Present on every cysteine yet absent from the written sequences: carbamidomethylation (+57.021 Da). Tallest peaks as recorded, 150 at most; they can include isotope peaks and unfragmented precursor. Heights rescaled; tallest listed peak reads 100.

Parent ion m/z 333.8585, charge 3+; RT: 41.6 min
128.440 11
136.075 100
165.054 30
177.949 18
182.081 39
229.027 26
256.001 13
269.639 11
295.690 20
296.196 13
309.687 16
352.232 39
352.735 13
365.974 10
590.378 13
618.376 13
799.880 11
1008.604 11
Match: KFRSVISY (0.90)
Modified residues: none | Monoisotopic mass: 998.5549 Da | Matched intensity: 45% | Bond coverage: 2 of 7 | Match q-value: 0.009 | Observed mass: 998.554 Da
Ions assigned:
imm(Y) 136.075
y1 182.081
b5++ 309.687
a5 590.378
b5 618.376

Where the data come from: Organism(s): Homo sapiens. Conditions of this sample: material: frontal cortex; clinical group: Alzheimer's disease. The proteins had been digested by Lys-N. Instrument: Orbitrap Eclipse, HCD.